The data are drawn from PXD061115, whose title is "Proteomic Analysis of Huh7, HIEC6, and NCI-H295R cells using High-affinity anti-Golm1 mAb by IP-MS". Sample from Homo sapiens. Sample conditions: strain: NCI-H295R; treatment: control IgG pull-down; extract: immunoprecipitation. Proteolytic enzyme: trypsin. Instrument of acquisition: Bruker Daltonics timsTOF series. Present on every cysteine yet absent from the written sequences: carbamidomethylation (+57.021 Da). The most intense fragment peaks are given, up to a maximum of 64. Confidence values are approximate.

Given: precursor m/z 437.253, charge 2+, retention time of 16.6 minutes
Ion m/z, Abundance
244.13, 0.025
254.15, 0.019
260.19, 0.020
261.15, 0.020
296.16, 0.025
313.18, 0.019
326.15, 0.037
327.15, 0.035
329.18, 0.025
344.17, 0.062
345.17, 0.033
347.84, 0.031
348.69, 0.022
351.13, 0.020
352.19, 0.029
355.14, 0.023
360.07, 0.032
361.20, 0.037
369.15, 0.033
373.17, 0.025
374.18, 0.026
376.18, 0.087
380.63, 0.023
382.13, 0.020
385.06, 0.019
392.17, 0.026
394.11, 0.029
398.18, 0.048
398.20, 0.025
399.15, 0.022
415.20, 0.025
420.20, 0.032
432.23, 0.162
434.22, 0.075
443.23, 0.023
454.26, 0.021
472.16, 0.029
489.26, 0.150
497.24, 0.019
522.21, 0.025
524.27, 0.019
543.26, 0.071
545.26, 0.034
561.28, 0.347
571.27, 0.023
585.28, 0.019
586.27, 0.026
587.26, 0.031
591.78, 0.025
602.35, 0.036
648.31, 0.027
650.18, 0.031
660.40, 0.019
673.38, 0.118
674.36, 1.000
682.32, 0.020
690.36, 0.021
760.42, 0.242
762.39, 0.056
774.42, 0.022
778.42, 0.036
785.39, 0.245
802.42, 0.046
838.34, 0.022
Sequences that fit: {"ISALLDNK": "99%"}
Mods: none
Molecular formula: C38H68N10O13
Intensity explained: 17%
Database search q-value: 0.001
Taxon: Homo sapiens
Neutral mass: 872.491 Da
Order not fixed by the main ion series: N7-K8
Fragment assignments:
244.13	y2-NH3
254.15	b3-H2O
261.15	y2
376.18	y3
489.26	y4
602.35	y5
673.38	y6
760.42	y7